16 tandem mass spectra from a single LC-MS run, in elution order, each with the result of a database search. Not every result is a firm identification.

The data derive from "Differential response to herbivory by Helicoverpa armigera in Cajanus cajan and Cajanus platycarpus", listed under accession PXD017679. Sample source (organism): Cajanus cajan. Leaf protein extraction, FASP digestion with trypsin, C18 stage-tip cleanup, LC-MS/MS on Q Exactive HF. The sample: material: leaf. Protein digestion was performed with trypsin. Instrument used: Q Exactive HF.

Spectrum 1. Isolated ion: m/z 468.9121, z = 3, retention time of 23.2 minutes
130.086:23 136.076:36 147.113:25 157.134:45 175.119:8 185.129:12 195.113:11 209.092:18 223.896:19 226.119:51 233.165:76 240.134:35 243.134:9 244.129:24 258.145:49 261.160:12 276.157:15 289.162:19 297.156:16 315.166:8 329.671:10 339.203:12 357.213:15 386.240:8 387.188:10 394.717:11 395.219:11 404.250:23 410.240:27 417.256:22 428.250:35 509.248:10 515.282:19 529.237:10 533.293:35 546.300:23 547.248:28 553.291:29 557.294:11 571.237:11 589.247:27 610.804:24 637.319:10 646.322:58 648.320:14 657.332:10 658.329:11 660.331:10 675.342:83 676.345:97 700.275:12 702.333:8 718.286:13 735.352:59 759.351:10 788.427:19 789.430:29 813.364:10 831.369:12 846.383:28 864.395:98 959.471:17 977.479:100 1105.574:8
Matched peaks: nothing assigned
What it could be: no peptide assigned

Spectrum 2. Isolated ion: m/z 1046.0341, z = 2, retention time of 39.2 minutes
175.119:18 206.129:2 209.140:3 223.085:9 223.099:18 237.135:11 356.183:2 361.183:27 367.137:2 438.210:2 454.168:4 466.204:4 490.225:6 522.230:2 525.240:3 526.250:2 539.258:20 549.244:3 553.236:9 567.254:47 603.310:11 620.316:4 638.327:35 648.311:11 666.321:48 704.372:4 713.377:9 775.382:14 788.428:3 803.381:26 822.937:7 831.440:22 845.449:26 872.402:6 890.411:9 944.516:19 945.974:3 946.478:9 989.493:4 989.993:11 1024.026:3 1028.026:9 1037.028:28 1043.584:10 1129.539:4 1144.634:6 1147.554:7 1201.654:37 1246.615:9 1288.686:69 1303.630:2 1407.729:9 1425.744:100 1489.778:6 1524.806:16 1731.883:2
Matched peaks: 175.119 is y1 +R, 361.183 is y3 +GE, 490.225 is y4 +E, 603.310 is y5 +L, 788.428 is y6 +K[Carbamidomethyl], 845.449 is y7 +G, 944.516 is y8 +V, 1043.584 is y9 +V, 1144.634 is y10 +T, 1201.654 is y11 +G, 1288.686 is y12 +S, 1425.744 is y13 +H, 713.377 is y13(2+), 1524.806 is y14 +V, 831.440 is y15(2+) +H, 945.974 is y18(2+) +GGD, 989.493 is y19(2+) +S, 567.254 is b6, 666.321 is b7 +V, 803.381 is b8 +H, 890.411 is b9 +S, 1147.554 is b12 +GTV, 1246.615 is b13 +V, 1303.630 is b14 +G, 1407.729 is y13-18, 704.372 is y13-18(2+), 549.244 is b6-18, 648.311 is b7-18, 872.402 is b9-18, 1129.539 is b12-18, 539.258 is a6, 638.327 is a7, 775.382 is a8, 1037.028 is prec-18(2+), 209.140 is HV-28 internal, 237.135 is HV internal, 367.137 is GGDH internal
What it could be:
  LSGGDHVHSGTVVGK[Carbamidomethyl]LEGER (confidence 0.90)

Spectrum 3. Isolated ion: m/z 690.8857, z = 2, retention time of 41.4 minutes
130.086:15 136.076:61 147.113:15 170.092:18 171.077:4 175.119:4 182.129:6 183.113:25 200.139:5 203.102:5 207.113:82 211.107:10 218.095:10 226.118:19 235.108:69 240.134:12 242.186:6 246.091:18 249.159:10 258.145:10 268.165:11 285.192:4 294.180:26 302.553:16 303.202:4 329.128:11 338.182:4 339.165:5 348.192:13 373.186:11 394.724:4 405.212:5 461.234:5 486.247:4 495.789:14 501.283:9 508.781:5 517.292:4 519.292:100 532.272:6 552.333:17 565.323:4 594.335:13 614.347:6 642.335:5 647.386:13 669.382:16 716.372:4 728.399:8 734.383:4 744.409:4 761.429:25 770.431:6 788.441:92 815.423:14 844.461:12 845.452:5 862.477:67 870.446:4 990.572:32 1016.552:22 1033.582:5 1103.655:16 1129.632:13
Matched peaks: 147.113 is y1 +K, 294.180 is y2 +F, 647.386 is y5 +KPQ, 761.429 is y6 +N, 1033.582 is y8 +K[Carbamyl]T, 517.292 is y8(2+), 235.108 is b2 +AY, 348.192 is b3 +L, 519.292 is b4 +K[Carbamyl], 734.383 is b6 +TN, 862.477 is b7 +K, 130.086 is y1-17, 405.212 is y3-17, 744.409 is y6-17, 1016.552 is y8-17, 508.781 is y8-17(2+), 1129.632 is y9-17, 565.323 is y9-17(2+), 501.283 is b4-18, 716.372 is b6-18, 844.461 is b7-18, 845.452 is b7-17, 207.113 is a2, 226.118 is PQ internal, 285.192 is LK[Carbamyl] internal, 373.186 is PQF internal, 136.076 is immonium Y
What it could be:
  AYLK[Carbamyl]TNKPQFK (confidence 0.60)
  [Carbamyl]-AYLKTNKPQFK (confidence 0.25)
The doubt is over which residue is modified.

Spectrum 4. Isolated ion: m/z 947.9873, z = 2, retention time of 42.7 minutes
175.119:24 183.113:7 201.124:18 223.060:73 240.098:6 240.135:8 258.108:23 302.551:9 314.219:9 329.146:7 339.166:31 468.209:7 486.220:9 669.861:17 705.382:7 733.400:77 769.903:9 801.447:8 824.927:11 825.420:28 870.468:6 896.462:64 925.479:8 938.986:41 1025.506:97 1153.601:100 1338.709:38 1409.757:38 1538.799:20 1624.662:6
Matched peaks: 175.119 is y1 +R, 733.400 is y6, 896.462 is y7 +Y, 1025.506 is y8 +E, 1153.601 is y9 +K, 1338.709 is y10 +K[Carbamidomethyl], 669.861 is y10(2+), 1409.757 is y11 +A, 705.382 is y11(2+), 1538.799 is y12 +E, 769.903 is y12(2+), 486.220 is b4, 870.468 is b7 +AK[Carbamidomethyl]K, 824.927 is y13-18(2+), 825.420 is y13-17(2+), 339.166 is b3-18, 468.209 is b4-18, 201.124 is a2, 938.986 is prec-18(2+), 240.098 is QE-18 internal, 258.108 is QE internal, 314.219 is K[Carbamidomethyl]K internal, 329.146 is QEA internal
What it could be:
  EVQEAK[Carbamidomethyl]KEYPNSFIR (confidence 0.75)

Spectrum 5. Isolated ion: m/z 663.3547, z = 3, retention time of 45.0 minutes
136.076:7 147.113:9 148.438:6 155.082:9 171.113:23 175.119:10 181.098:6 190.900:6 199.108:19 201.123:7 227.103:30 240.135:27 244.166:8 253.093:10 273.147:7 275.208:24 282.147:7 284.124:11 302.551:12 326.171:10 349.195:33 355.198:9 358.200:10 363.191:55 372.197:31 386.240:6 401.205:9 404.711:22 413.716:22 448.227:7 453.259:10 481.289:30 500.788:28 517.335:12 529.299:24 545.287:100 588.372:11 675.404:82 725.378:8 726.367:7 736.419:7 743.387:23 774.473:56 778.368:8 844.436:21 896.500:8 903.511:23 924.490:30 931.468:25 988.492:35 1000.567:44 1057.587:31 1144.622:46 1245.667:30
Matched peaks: 147.113 is y1 +K, 275.208 is y2 +K, 517.335 is y4 +LE, 588.372 is y5 +A, 675.404 is y6 +S, 774.473 is y7 +V, 903.511 is y8 +E, 1000.567 is y9 +P, 500.788 is y9(2+), 1057.587 is y10 +G, 529.299 is y10(2+), 1144.622 is y11 +S, 1245.667 is y12 +T, 545.287 is b4, 273.147 is b4(2+), 743.387 is b6 +PT, 372.197 is b6(2+), 844.436 is b7 +T, 931.468 is b8 +S, 988.492 is b9 +G, 386.240 is y3-18, 481.289 is b4-64, 725.378 is b6-18, 726.367 is b6-17, 363.191 is b6-18(2+), 413.716 is b7-18(2+), 924.490 is b9-64, 155.082 is GP internal, 171.113 is PT-28 internal, 181.098 is PT-18 internal, 199.108 is PT internal, 227.103 is PE internal, 284.124 is GPE internal, 326.171 is PEV internal, 401.205 is SALE internal
What it could be:
  M[Oxidation]R[Methyl]INPTTSGPEVSALEKK (confidence 0.85)

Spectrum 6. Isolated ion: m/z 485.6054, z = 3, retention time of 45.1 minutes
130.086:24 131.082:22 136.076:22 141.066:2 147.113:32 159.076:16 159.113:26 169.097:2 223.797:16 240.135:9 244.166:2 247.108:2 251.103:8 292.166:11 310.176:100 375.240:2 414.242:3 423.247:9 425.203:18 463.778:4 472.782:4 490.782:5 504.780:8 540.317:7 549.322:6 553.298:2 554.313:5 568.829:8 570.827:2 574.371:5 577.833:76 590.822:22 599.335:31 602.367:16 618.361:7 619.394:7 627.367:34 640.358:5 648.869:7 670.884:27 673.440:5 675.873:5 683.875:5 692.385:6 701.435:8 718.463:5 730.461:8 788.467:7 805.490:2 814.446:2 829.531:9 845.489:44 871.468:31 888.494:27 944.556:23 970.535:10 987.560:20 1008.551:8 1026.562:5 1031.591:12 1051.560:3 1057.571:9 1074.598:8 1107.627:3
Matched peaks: 147.113 is y1 +K, 310.176 is y2 +Y, 425.203 is y3 +D, 553.298 is y4 +K, 570.827 is y9(2+), 599.335 is y10(2+) +G, 648.869 is y11(2+) +V, 692.385 is y12(2+) +S, 159.076 is b2 +AS, 130.086 is y1-17, 292.166 is y2-18, 590.822 is y10-17(2+), 640.358 is y11-17(2+), 683.875 is y12-17(2+), 141.066 is b2-18, 240.135 is b3-18, 131.082 is a2, 136.076 is immonium Y
What it could be:
  ASVGFK[Carbamidomethyl]VGVKDYK (confidence 0.60)
  ASVGFKVGVK[Carbamidomethyl]DYK (confidence 0.10)
The doubt is over which residue is modified.

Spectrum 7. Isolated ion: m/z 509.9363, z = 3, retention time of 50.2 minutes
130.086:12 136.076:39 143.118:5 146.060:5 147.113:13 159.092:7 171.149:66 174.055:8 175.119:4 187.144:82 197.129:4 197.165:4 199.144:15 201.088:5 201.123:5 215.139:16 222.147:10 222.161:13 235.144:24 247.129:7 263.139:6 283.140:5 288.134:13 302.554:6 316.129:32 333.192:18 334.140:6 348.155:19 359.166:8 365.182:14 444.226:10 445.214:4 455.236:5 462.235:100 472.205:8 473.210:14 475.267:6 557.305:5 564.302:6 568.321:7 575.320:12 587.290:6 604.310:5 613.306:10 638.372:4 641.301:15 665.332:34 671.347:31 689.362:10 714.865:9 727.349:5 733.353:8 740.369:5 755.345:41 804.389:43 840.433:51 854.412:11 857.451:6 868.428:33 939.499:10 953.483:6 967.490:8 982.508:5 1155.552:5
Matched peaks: 147.113 is y1 +K, 365.182 is y2 +W[Dioxidation], 462.235 is y3 +P, 575.320 is y4 +L, 689.362 is y5 +N, 857.451 is y7 +PA, 564.302 is y9(2+) +RN, 665.332 is y11(2+) +SD, 714.865 is y12(2+) +V, 199.144 is b2 +VV, 557.305 is b5 +SDR, 671.347 is b6 +N, 953.483 is b9 +PAN, 130.086 is y1-17, 348.155 is y2-17, 444.226 is y3-18, 840.433 is y7-17, 613.306 is y10-17(2+), 171.149 is a2, 283.140 is NPA internal, 288.134 is PW[Dioxidation]-28 internal, 316.129 is PW[Dioxidation] internal, 359.166 is SDR internal, 473.210 is SDRN internal, 159.092 is immonium W
What it could be:
  VVSDRNPANLPW[Dioxidation]K (confidence 0.90)

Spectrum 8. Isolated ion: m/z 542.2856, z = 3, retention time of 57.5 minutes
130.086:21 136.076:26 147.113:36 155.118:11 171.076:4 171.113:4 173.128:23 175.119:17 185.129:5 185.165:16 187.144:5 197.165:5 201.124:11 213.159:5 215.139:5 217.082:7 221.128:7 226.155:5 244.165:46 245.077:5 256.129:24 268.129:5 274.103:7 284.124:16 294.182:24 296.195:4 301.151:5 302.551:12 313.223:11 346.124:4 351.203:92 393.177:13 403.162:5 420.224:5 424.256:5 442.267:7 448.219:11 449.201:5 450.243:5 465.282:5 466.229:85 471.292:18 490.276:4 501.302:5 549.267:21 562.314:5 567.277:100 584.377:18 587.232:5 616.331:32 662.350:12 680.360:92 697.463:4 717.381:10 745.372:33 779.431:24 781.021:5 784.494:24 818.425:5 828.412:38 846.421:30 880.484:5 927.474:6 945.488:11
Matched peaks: 147.113 is y1 +K, 294.182 is y2 +F, 351.203 is y3 +G, 466.229 is y4 +N[Deamidated], 567.277 is y5 +T, 680.360 is y6 +I, 779.431 is y7 +V, 880.484 is y8 +T, 313.223 is b3 +KIA, 501.302 is b5 +ST, 616.331 is b6 +D, 745.372 is b7 +E, 846.421 is b8 +T, 945.488 is b9 +V, 130.086 is y1-17, 448.219 is y4-18, 449.201 is y4-17, 549.267 is y5-18, 662.350 is y6-18, 296.195 is b3-17, 828.412 is b8-18, 927.474 is b9-18, 717.381 is a7, 818.425 is a8, 173.128 is TV-28 internal, 185.129 is IA internal, 185.165 is VI-28 internal, 187.144 is IT-28 internal, 201.124 is TV internal, 213.159 is VI internal, 215.139 is IT internal, 217.082 is TD internal, 245.077 is DE internal, 274.103 is TN[Deamidated]G internal, 346.124 is TDE internal
What it could be:
  KIASTDETVITN[Deamidated]GFK (confidence 0.99)

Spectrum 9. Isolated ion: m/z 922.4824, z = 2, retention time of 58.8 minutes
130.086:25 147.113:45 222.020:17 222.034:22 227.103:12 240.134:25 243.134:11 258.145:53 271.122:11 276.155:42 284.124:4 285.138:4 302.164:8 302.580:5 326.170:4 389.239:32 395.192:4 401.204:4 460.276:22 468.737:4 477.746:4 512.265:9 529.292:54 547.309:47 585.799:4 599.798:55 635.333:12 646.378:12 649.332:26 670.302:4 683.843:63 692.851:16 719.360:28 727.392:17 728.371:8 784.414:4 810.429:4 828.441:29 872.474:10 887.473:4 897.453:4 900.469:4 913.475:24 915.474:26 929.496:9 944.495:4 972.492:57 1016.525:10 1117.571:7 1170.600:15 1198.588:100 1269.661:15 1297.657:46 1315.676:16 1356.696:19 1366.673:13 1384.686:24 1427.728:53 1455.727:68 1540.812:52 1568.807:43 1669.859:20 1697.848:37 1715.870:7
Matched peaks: 147.113 is y1 +K, 276.155 is y2 +E, 389.239 is y3 +L, 460.276 is y4 +A, 547.309 is y5 +S, 646.378 is y6 +V, 872.474 is y8 +PE, 929.496 is y9 +G, 1016.525 is y10 +S, 1117.571 is y11 +T, 1315.676 is y13 +PT, 302.164 is b2 +MR[Methyl], 529.292 is b4 +IN, 727.392 is b6 +PT, 828.441 is b7 +T, 915.474 is b8 +S, 972.492 is b9 +G, 1198.588 is b11 +PE, 599.798 is b11(2+), 1297.657 is b12 +V, 649.332 is b12(2+), 1384.686 is b13 +S, 692.851 is b13(2+), 1455.727 is b14 +A, 728.371 is b14(2+), 1568.807 is b15 +L, 1697.848 is b16 +E, 130.086 is y1-17, 258.145 is y2-18, 285.138 is b2-17, 512.265 is b4-17, 810.429 is b7-18, 897.453 is b8-18, 477.746 is b9-18(2+), 1366.673 is b13-18, 683.843 is b13-18(2+), 719.360 is b14-18(2+), 887.473 is a8, 944.495 is a9, 1170.600 is a11, 1269.661 is a12, 1356.696 is a13, 1427.728 is a14, 1540.812 is a15, 1669.859 is a16, 913.475 is prec-18(2+), 227.103 is PE internal, 243.134 is LE internal, 284.124 is GPE internal, 326.170 is PEV internal, 401.204 is SALE internal
What it could be:
  MR[Methyl]INPTTSGPEVSALEK (confidence 0.90)

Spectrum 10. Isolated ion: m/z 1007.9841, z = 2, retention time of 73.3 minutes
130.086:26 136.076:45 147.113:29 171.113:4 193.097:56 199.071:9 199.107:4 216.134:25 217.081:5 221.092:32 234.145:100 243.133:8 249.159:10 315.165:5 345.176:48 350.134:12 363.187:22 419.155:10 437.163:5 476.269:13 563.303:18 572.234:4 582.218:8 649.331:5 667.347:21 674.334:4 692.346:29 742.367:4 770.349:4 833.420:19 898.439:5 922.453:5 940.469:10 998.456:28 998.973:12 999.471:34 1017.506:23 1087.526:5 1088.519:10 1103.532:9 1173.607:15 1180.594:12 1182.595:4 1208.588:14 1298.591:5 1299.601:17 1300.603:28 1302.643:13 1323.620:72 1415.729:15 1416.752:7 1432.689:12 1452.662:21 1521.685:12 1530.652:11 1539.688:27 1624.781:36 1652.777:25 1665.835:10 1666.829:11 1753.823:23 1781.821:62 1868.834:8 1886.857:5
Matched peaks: nothing assigned
What it could be: no reliable match

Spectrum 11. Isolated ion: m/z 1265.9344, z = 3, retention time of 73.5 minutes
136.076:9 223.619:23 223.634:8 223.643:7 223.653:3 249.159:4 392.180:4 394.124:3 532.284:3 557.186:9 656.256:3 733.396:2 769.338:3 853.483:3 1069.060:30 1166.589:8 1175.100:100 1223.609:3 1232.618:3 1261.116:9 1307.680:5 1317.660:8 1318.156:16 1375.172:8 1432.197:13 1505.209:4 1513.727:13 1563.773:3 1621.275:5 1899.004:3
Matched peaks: 532.284 is y4, 1307.680 is y12, 1069.060 is y19(2+), 1175.100 is y21(2+) +PD, 1232.618 is y22(2+) +D, 1261.116 is y23(2+) +G, 1317.660 is y24(2+) +L, 1375.172 is y25(2+) +D, 1432.197 is y26(2+) +N, 1513.727 is y27(2+) +Y, 392.180 is b3 +IYD, 769.338 is b6 +YDV, 1166.589 is y21-17(2+), 1223.609 is y22-18(2+), 1505.209 is y27-17(2+), 249.159 is a2, 394.124 is DYD internal, 557.186 is YDYD internal, 136.076 is immonium Y, 1318.156 is y24(2+) isotope
What it could be:
  IYDYDVYNDLGDPDSSEELKRPVLGGSQHPYPR at M+1 (confidence 0.85)

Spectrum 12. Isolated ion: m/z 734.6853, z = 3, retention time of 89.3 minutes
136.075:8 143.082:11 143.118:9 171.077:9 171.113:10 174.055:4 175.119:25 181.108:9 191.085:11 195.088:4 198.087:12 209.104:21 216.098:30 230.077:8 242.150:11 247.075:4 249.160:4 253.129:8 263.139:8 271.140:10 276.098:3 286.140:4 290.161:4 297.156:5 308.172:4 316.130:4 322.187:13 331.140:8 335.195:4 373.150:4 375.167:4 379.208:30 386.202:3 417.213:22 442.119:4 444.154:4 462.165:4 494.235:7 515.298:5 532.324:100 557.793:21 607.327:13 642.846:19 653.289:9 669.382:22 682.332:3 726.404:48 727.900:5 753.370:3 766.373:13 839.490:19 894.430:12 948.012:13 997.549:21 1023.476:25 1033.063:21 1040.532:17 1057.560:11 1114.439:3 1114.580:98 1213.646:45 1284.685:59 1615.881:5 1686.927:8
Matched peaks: 175.119 is y1 +R, 322.187 is y2 +F, 532.324 is y4 +PI, 669.382 is y5 +H, 335.195 is y5(2+), 726.404 is y6 +G, 839.490 is y7 +L, 1057.560 is y8 +W[Dioxidation], 1114.580 is y9 +G, 557.793 is y9(2+), 1213.646 is y10 +V, 607.327 is y10(2+), 1284.685 is y11 +A, 642.846 is y11(2+), 727.900 is y13(2+) +GI, 216.098 is b3 +AGS, 462.165 is b5 +MD, 515.298 is y4-17, 1040.532 is y8-17, 198.087 is b3-18, 444.154 is b5-18, 143.118 is GI-28 internal, 171.113 is GI internal, 195.088 is GH internal, 230.077 is DN internal, 242.150 is GIA internal, 247.075 is MD internal, 276.098 is GW[Dioxidation] internal, 286.140 is DGI internal, 308.172 is LGH internal, 375.167 is VGW[Dioxidation] internal
What it could be:
  AGSMDNGDGIAVGW[Dioxidation]LGHPIFR (confidence 0.90)

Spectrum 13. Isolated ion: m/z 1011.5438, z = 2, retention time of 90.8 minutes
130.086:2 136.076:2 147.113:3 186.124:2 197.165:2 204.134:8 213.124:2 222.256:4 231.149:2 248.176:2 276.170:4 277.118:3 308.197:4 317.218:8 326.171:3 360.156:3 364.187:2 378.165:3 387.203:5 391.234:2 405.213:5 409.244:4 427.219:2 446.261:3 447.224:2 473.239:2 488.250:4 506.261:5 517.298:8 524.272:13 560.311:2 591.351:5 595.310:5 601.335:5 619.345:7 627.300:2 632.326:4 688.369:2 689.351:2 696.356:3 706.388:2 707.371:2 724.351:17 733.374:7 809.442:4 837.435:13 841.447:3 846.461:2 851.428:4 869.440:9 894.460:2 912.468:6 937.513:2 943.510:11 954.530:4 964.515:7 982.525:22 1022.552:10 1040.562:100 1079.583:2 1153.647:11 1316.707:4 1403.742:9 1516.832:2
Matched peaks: nothing assigned
What it could be: none found

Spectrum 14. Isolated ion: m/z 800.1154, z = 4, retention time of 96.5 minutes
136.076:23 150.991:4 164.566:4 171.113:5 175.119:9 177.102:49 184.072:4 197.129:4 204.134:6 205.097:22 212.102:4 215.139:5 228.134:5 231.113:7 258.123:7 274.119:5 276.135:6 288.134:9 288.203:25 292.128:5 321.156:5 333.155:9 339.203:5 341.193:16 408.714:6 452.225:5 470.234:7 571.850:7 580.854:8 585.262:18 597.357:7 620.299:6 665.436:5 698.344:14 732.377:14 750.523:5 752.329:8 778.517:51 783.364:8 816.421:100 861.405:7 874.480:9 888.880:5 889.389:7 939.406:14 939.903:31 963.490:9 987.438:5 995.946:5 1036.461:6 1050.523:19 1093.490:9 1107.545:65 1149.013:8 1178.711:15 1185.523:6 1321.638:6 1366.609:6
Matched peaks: 204.134 is y2 +GK, 341.193 is y3 +H, 470.234 is y4 +E, 585.262 is y5 +D, 698.344 is y6 +I, 861.405 is y7 +Y, 1366.609 is y11, 752.329 is y12(2+) +H, 888.880 is y15(2+) +GSE, 939.406 is y16(2+) +T, 995.946 is y17(2+) +L, 205.097 is b2 +GF, 333.155 is b3 +Q, 452.225 is y4-18, 987.438 is y17-17(2+), 177.102 is a2, 274.119 is FGS-18 internal, 276.135 is GFA internal, 292.128 is FGS internal, 136.076 is immonium Y, 889.389 is y15(2+) isotope, 939.903 is y16(2+) isotope
What it could be:
  GFQFGSGFAGTFLTGSEHNDEFYIDEHGK at M+3 (confidence 0.90)

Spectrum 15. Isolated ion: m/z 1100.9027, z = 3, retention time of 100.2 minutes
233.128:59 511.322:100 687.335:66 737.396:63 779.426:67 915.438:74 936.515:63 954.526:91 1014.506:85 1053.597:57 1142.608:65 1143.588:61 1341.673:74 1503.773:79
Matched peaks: 954.526 is y8, 1053.597 is y9 +V, 1143.588 is y20(2+), 687.335 is b7, 915.438 is b9 +EV, 1014.506 is b10 +V, 1142.608 is b11 +K, 1503.773 is b14 +PYT, 936.515 is y8-18
What it could be:
  GKDSLGEEVVKPYTPTTLDTDVGYFELVVK at M+1 (confidence 0.60)

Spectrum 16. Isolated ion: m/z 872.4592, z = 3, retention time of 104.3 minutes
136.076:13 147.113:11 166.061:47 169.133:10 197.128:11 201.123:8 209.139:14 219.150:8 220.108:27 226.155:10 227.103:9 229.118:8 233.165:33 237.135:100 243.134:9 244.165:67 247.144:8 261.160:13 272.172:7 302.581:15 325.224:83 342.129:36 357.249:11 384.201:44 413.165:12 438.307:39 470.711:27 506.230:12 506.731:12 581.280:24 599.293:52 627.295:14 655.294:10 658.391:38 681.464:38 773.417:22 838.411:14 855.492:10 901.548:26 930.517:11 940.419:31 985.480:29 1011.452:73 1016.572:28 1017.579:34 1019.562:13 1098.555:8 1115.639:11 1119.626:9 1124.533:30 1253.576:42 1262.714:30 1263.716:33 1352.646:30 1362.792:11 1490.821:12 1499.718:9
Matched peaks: 147.113 is y1 +K, 244.165 is y2 +P, 357.249 is y3 +I, 681.464 is y6 +PVK, 901.548 is y8 +GY, 1016.572 is y9 +D, 1115.639 is y10 +V, 1262.714 is y11 +F, 1490.821 is y13 +EV, 237.135 is b2 +VH, 384.201 is b3 +F, 599.293 is b5 +TN, 940.419 is b8 +PED, 470.711 is b8(2+), 1011.452 is b9 +A, 506.230 is b9(2+), 1124.533 is b10 +I, 1253.576 is b11 +E, 627.295 is b11(2+), 1352.646 is b12 +V, 1499.718 is b13 +F, 226.155 is y2-18, 581.280 is b5-18, 209.139 is a2, 169.133 is PV-28 internal, 197.128 is PV internal, 201.123 is EV-28 internal, 219.150 is VF-28 internal, 227.103 is PE internal, 229.118 is EV internal, 243.134 is IE internal, 247.144 is VF internal, 325.224 is PVK internal, 342.129 is PED internal, 413.165 is PEDA internal, 438.307 is PVKI internal, 655.294 is PEDAIE internal, 136.076 is immonium Y, 506.731 is b9(2+) isotope, 1017.579 is y9 isotope, 1263.716 is y11 isotope
What it could be:
  VHFTNPEDAIEVFVDGYPVKIPK at M+1 (confidence 0.99)